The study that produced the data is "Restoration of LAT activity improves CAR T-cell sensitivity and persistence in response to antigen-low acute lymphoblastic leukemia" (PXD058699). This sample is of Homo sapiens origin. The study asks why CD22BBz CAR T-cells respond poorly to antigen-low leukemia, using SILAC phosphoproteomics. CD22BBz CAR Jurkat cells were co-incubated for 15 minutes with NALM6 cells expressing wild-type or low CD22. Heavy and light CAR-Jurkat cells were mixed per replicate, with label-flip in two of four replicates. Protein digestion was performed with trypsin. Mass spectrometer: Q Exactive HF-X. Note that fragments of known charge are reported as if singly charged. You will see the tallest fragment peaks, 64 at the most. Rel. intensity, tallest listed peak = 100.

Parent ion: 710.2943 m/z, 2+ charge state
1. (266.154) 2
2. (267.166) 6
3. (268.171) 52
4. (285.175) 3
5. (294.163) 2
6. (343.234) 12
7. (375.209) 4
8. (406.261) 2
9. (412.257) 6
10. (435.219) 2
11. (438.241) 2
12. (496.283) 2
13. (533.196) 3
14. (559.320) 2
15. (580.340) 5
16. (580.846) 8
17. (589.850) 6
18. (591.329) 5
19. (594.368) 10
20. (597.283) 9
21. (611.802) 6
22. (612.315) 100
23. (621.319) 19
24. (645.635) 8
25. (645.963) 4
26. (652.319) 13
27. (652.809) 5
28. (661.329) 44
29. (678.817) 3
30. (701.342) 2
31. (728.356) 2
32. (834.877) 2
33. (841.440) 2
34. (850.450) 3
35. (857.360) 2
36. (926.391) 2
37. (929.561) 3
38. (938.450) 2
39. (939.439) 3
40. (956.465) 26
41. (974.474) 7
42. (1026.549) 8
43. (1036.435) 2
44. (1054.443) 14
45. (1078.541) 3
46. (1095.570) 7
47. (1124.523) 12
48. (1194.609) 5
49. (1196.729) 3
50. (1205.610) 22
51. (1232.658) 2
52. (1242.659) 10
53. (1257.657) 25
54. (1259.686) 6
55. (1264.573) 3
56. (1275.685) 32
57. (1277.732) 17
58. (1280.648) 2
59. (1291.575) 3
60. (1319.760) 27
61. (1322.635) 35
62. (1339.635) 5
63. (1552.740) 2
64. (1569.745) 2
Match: GAS[Phospho]GGAGGR[Label:13C(6)]S[Phospho]LDSR[Label:13C(6)] - very likely
Precursor error: -0.2 ppm | Explained intensity: 23% | Protein: TSC22 domain family protein 4 (TSC22D4, Q9Y3Q8) | Species: Homo sapiens
What each peak is: 268.171 [y2] | 496.283 [y4] | 597.283 [y12-H3PO4++] | 661.329 [precursor-H3PO4++] | 841.440 [y8-H3PO4] | 939.439 [y8] | 1026.549 [y11-H3PO4] | 1054.443 [b12-H3PO4] | 1124.523 [y11] | 1264.573 [y13-H3PO4]